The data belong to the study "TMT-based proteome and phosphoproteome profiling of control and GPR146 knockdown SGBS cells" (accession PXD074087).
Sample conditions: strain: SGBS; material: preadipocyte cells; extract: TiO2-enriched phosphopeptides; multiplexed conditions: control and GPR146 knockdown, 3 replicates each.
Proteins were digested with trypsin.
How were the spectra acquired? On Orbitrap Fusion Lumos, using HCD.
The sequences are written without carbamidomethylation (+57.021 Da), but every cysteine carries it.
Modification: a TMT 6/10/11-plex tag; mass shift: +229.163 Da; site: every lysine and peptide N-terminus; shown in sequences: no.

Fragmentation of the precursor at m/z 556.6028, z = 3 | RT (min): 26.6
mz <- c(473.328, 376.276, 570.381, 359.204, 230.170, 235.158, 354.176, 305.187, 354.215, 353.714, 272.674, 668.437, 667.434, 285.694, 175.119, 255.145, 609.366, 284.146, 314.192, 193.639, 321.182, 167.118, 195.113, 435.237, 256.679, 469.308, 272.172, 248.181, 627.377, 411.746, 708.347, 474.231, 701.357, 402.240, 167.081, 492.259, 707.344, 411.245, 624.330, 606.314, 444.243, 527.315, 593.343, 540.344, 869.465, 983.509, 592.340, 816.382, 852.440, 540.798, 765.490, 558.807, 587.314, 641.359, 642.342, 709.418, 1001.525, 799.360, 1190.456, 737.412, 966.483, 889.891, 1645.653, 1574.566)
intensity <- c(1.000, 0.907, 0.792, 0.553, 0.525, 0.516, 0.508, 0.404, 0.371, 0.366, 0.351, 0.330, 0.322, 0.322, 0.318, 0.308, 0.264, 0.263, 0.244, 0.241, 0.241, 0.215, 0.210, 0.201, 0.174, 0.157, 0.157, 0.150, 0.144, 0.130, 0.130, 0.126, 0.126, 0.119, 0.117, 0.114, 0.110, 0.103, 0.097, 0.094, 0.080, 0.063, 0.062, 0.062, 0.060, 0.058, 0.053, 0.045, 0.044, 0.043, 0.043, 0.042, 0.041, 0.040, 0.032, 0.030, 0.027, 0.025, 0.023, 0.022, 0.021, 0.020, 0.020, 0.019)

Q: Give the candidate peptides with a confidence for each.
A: RGES[+79.9663]LDNLDSPR, probability 0.99

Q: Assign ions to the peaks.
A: 175.119 (y(1)), 193.639 (b(1)++), 230.170 (tag ion), 255.145 (y(2)-NH3), 272.172 (y(2)), 321.182 (b(4)-H3PO4++), 359.204 (y(3)), 435.237 (b(6)-H3PO4++), 474.231 (y(4)), 492.259 (b(7)-H3PO4++), 587.314 (y(5)), 606.314 (b(9)-H3PO4++), 641.359 (b(4)-H3PO4), 701.357 (y(6)), 799.360 (y(7)-NH3), 816.382 (y(7)), 869.465 (b(6)-H3PO4), 983.509 (b(7)-H3PO4)

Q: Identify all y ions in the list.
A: y1, y2, y3, y4, y5, y6 and y7.

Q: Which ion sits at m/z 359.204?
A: The ion at m/z 359.204 is y(3), corresponding to the last 3 residues (SPR), charge 1+.